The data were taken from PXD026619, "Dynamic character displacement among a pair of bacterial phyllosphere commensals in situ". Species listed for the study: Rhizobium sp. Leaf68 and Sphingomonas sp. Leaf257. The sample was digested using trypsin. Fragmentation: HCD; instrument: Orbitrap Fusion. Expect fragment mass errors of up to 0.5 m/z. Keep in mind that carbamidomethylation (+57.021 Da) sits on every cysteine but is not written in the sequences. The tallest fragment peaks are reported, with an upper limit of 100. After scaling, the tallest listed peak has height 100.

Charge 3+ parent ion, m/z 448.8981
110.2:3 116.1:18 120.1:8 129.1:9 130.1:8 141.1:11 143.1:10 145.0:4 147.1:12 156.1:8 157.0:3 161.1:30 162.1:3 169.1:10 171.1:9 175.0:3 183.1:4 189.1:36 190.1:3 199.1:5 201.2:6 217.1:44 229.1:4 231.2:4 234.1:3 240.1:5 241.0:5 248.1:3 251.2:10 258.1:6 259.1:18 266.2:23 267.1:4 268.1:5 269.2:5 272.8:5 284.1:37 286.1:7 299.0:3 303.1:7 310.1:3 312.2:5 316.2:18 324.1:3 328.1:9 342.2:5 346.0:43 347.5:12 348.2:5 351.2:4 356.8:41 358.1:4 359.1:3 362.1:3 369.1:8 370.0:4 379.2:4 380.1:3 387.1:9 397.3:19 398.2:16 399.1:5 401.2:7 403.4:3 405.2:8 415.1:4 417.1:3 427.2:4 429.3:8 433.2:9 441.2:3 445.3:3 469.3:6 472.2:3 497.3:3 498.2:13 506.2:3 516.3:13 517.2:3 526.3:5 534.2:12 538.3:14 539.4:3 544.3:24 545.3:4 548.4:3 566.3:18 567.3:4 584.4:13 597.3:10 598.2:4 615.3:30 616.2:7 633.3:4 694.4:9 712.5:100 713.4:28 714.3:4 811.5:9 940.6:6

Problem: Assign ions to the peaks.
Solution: y1 +K 147.1, y2 +H 284.1, y3 +L 397.3, y4 +F 544.3, y5 +A 615.3, y6 +P 712.5, y6²⁺ 356.8, y7 +V 811.5, y8 +E 940.6, b2 +TS 189.1, b4 +SE 405.2, b5 +E 534.2, b6 +V 633.3, y1-H2O 129.1, y2-H2O 266.2, y5-H2O 597.3, b2-H2O 171.1, b3-H2O 258.1, b4-H2O 387.1, b5-H2O 516.3, a2 161.1, a3 248.1, immonium F 120.1, b5-H2O 13C 517.2, y4 13C 545.3, y5-H2O 13C 598.2, y5 13C 616.2, y6 13C 713.4

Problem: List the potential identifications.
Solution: TSSEEVPAFLHK (prob. 99%)

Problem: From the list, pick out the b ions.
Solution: b2, b4, b5 and b6.

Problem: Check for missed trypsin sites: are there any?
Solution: No.

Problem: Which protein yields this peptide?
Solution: MucR family transcriptional regulator (N4G62_16660, A0ABU5LV99, Sphingomonas sanguinis), residues 29 to 40; the same sequence is also encoded elsewhere (other genes: 1).

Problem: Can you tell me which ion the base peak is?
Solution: m/z 712.5 = y6; the last 6 residues (PAFLHK), charge 1+.